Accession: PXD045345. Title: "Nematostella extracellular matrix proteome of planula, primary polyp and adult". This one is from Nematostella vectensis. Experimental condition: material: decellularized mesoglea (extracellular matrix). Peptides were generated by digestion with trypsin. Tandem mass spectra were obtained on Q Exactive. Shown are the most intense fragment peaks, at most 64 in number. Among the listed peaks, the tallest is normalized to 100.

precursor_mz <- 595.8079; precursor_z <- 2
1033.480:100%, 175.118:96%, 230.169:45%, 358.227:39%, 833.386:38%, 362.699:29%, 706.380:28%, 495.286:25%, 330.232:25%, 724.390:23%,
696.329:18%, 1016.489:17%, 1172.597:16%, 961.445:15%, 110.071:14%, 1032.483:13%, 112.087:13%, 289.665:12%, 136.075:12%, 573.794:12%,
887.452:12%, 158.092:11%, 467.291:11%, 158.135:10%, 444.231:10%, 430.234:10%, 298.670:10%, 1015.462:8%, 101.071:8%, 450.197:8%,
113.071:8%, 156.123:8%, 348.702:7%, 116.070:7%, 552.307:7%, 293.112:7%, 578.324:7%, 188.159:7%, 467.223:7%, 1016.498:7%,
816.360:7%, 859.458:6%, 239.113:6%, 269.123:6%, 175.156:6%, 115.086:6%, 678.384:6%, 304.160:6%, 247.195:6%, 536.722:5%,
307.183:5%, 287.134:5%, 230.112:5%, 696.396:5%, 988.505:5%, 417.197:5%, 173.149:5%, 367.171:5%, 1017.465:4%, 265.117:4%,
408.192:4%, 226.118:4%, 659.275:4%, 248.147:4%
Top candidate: [+229.1629]-QHTQYER 80%
Precursor neutral mass: 1189.601 Da
Ion assignments: Q immonium (101.071), H immonium (110.071), R-NH3 immonium (112.087), Y immonium (136.075), y(1)-NH3 (158.092), y(1) (175.118), int TQ (230.112), intact tag (230.169), int HT (239.113), int YE-CO (265.117), y(2)-NH3 (287.134), int YE (293.112), y(2) (304.160), a(1) (330.232), b(1) (358.227), b(4)^2 (362.699), int HTQ (367.171), y(6)-H2O^2 (408.192), y(6)^2 (417.197), b(5)^2 (444.231), y(3)-NH3 (450.197), y(3) (467.223), a(2) (467.291), b(2) (495.286), b(3)-H2O (578.324), y(5) (696.329), a(4) (696.396), b(4)-H2O (706.380), b(4) (724.390), y(6)-NH3 (816.360), y(6) (833.386), a(5) (859.458), b(5) (887.452), a(6) (988.505), b(6) (1016.498)